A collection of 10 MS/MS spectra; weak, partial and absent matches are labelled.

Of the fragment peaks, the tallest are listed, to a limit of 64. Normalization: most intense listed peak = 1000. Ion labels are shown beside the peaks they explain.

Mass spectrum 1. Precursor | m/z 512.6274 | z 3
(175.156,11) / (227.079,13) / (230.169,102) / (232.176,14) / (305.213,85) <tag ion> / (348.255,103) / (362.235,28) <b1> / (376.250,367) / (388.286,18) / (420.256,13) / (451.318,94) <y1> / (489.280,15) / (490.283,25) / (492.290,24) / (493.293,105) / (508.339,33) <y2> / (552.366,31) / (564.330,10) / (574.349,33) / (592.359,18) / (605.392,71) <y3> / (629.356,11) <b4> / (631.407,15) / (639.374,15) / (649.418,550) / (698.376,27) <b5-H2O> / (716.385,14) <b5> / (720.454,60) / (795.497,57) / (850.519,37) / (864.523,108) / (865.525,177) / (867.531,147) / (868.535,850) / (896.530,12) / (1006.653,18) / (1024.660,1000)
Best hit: (+304.21)-GPP(+15.99)GSAGSPGK(+304.21)
Estimated probability: 35%
Could also be: other [65%]

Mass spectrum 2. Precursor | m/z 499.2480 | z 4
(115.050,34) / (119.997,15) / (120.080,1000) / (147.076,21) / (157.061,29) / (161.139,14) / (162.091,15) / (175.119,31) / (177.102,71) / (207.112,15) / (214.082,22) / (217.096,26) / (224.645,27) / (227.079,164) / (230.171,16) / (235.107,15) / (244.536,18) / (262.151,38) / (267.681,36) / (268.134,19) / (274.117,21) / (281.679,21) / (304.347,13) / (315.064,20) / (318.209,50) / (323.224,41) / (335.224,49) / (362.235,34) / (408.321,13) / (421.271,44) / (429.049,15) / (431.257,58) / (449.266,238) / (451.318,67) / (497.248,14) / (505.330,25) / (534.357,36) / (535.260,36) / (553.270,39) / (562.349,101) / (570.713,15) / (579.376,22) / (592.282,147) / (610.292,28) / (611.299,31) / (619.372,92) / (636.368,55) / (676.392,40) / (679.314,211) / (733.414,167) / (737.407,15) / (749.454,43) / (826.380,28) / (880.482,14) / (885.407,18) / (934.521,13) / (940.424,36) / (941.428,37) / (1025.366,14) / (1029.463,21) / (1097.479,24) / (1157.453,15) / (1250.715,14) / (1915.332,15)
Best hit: unassigned

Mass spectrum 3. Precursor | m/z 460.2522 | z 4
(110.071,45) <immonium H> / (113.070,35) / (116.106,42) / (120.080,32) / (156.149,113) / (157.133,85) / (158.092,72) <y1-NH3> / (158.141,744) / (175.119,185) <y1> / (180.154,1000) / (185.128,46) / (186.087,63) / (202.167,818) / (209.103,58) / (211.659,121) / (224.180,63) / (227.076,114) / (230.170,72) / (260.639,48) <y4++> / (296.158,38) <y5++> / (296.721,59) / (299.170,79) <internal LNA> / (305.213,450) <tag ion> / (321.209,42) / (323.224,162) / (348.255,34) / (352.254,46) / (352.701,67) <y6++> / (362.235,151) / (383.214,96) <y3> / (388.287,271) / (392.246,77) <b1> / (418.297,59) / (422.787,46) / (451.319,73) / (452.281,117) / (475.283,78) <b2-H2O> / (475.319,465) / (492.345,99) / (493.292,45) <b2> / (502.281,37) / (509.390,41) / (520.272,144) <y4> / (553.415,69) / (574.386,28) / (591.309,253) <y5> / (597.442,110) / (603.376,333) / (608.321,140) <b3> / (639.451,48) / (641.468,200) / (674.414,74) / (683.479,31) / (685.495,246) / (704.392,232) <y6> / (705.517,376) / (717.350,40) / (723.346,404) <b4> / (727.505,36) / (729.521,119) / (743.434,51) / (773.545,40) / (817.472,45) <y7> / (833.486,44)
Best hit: (+304.21)-STDDLNALIAHAHR
Estimated probability: 99%

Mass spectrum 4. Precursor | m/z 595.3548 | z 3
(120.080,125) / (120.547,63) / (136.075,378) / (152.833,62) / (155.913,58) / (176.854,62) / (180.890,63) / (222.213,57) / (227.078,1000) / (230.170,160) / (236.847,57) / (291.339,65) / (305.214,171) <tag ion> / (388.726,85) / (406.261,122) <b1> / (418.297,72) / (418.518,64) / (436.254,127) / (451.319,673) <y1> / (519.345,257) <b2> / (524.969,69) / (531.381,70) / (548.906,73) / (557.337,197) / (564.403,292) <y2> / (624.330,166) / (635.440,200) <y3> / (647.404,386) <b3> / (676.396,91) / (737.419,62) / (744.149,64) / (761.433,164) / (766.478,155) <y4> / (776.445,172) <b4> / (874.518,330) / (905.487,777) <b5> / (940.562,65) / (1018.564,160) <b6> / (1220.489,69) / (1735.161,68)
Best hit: (+304.21)-TLQEELMALK(+304.21)
Estimated probability: 99%

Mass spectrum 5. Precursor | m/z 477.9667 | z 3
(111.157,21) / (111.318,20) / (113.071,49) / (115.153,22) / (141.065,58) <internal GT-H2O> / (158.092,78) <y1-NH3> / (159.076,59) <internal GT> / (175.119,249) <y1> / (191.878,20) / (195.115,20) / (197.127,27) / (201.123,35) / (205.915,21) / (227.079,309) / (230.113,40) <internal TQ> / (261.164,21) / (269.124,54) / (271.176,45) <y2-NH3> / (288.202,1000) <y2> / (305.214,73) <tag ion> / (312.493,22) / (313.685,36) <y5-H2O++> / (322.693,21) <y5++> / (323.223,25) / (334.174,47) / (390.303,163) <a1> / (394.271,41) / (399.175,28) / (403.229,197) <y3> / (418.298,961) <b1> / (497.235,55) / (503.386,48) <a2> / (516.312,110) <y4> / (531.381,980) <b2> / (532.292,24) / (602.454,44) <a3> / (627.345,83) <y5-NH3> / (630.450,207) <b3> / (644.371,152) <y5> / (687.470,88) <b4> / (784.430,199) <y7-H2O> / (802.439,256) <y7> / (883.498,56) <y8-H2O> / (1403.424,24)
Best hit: (+304.21)-LLVGTQIDLR
Estimated probability: 99%

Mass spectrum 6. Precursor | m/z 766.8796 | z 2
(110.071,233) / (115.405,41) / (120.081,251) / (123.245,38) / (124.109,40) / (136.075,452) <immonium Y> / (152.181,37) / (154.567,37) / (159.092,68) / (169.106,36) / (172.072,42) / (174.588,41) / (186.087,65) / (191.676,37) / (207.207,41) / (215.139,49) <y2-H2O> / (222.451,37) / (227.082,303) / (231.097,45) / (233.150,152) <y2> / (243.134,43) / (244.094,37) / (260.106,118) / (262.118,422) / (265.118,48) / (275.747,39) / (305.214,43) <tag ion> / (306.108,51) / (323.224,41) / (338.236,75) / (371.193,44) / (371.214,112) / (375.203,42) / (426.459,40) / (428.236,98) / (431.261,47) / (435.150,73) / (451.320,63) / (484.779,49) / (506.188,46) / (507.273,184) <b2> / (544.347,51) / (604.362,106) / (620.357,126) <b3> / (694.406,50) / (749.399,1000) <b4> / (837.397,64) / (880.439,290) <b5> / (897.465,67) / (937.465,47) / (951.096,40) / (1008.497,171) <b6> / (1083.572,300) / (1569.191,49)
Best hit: (+304.21)-SDLEMQYETL
Estimated probability: 99%

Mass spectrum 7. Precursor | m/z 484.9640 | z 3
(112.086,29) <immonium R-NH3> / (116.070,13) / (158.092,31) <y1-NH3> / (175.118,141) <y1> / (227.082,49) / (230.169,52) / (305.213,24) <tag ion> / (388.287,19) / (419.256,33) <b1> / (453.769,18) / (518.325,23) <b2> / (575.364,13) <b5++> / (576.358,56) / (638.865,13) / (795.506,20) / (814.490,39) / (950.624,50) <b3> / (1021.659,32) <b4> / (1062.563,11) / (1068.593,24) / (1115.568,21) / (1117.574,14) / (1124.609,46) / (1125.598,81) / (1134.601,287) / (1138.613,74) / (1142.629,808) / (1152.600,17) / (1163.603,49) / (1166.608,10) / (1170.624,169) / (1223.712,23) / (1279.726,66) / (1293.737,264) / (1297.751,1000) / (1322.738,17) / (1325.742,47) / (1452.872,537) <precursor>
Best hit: (+304.21)-NVK(+304.21)AQER
Estimated probability: 90%

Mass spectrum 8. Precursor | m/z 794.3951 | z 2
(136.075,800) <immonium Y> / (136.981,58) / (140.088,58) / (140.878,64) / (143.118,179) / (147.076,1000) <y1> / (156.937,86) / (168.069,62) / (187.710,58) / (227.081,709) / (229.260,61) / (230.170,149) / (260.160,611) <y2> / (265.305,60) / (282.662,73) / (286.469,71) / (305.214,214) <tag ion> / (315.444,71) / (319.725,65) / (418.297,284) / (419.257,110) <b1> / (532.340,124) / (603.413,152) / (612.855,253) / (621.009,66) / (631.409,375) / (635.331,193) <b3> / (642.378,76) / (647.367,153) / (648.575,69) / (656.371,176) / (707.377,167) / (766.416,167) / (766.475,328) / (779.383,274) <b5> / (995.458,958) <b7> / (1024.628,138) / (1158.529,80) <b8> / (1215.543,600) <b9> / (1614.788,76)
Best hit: (+304.21)-NTDGSTDYGILQ
Estimated probability: 99%

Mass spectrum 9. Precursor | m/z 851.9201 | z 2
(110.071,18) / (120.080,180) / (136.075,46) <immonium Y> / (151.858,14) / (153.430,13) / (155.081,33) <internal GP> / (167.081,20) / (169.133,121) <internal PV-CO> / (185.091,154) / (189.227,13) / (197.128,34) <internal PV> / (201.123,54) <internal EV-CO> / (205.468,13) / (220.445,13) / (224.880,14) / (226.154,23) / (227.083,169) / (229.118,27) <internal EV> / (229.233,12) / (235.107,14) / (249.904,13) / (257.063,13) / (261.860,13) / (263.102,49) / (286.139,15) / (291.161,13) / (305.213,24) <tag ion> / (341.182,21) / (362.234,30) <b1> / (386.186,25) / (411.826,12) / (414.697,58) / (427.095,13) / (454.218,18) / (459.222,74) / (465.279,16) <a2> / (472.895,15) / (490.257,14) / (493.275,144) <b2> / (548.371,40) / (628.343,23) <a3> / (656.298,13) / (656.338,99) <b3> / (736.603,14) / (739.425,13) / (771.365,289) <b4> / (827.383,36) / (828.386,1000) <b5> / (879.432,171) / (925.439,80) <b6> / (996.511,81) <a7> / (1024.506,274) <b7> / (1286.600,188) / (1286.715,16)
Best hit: (+304.21)-GMYDGPVYEVPAT
Estimated probability: 99%

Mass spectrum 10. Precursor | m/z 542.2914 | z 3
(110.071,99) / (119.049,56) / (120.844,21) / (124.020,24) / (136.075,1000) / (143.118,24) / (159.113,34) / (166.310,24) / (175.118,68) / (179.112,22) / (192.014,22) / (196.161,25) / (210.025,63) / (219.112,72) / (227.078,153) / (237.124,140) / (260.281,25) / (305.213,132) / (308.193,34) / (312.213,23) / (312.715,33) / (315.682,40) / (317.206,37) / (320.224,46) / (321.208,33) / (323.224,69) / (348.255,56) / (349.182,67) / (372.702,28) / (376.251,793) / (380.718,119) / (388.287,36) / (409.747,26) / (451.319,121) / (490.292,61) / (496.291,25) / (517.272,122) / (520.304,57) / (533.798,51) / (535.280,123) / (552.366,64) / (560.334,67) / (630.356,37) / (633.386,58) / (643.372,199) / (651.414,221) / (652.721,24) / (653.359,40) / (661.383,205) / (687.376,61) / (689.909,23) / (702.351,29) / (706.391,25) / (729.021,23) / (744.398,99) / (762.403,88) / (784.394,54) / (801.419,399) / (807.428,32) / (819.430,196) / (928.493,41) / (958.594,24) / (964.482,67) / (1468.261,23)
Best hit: no reliable match

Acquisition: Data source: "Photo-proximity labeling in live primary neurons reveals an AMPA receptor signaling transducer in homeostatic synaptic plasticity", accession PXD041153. The sample material stems from Rattus norvegicus. The protein sample was treated with trypsin for digestion. The instrument used was Orbitrap Exploris 480. Charge deconvolution was applied to those fragments whose charge was readable.